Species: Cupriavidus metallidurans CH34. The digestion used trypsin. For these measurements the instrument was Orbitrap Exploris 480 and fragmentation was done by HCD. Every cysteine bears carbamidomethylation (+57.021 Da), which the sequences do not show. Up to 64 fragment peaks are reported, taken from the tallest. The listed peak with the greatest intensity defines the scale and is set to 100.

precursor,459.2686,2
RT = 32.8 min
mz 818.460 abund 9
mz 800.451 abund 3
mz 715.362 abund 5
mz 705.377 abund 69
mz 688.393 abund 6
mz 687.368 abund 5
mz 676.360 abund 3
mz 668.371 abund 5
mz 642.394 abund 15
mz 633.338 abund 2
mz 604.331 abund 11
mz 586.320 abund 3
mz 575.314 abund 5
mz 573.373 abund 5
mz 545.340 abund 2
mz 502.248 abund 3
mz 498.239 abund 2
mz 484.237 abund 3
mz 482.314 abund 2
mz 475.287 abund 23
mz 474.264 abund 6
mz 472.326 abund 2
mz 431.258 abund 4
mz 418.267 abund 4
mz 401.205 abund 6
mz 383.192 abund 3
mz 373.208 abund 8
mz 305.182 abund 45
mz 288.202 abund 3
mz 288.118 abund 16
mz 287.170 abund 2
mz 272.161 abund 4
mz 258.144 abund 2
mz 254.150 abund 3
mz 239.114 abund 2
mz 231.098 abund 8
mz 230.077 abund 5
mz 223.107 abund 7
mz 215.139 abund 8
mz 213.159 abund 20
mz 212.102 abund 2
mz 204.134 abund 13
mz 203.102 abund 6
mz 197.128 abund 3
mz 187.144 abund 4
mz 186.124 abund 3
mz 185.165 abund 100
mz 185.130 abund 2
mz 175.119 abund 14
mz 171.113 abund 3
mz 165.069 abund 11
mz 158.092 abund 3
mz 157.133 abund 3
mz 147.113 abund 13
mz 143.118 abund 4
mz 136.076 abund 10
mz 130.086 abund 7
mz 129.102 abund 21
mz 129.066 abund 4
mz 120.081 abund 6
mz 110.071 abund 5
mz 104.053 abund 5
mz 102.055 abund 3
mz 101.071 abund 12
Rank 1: VITQ[Deamidated]GITGK - 0.99
Mods: deamidation on Q4
Precursor mass error: -0.3 ppm
Explained intensity: 70%
Bond coverage: 8 of 8
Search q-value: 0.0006
Taxon: Cupriavidus metallidurans
Residues whose order the peaks leave open: none
Marked peaks: 147.11 [y1] | 204.13 [y2] | 305.18 [y3] | 418.27 [y4] | 475.29 [y5] | 604.33 [y6] | 705.38 [y7] | 818.46 [y8] | 213.16 [b2] | 129.10 [y1-H2O] | 130.09 [y1-NH3] | 186.12 [y2-H2O] | 287.17 [y3-H2O] | 586.32 [y6-H2O] | 687.37 [y7-H2O] | 800.45 [y8-H2O] | 185.17 [a2] | 143.12 [internal-GI-CO] | 171.11 [internal-GI] | 187.14 [internal-IT-CO] | 197.13 [internal-IT-H2O] | 203.10 [internal-TQ[Deamidated]-CO] | 215.14 [internal-IT] | 231.10 [internal-TQ[Deamidated]] | 254.15 [internal-GIT-H2O] | 272.16 [internal-GIT] | 288.12 [internal-TQ[Deamidated]G] | 401.21 [internal-ITQ[Deamidated]G]